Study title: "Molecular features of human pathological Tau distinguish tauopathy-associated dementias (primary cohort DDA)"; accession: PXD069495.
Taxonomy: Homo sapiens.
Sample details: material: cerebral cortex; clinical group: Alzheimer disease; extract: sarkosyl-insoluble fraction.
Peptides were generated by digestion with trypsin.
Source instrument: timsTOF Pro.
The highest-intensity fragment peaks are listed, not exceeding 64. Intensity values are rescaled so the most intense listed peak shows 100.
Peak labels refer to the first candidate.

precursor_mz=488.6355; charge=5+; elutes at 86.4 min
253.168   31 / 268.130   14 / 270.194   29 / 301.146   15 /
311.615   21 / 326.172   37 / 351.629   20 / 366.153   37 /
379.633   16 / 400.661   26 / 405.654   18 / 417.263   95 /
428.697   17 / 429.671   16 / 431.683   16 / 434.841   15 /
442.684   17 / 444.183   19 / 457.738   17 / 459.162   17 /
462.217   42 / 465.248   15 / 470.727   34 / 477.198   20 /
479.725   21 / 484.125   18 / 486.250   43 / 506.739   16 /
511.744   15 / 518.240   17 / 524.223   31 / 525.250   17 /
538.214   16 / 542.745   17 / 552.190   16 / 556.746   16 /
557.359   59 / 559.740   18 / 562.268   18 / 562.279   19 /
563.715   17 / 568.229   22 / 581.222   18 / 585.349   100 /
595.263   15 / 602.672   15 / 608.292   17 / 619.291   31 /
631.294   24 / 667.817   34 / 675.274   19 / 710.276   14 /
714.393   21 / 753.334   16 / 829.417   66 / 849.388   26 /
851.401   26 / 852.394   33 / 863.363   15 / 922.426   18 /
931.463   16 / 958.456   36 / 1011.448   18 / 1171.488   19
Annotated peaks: 486.250 y4; 851.401 y7; 922.426 y8; 619.291 y11²⁺; 667.817 y12²⁺; 270.194 b2; 417.263 b3; 585.349 b5; 714.393 b6; 829.417 b7; 958.456 b8; 479.725 b8²⁺; 253.168 b2-NH3; 470.727 b8-H2O²⁺; 557.359 a5; 326.172 int. PDL; 366.153 int. HNN
Possible sequences:
- LRFPAEDEFPDLSAHNNHMAK | 99%
Theoretical neutral mass: 2438.1437 Da
Bonds covered: 11 of 20
Protein's organism: Homo sapiens
Neutral mass: 2438.141 Da
Residues whose order the peaks leave open: L1-R2, P4-A5, D11-S13, H15-N17, H18-K21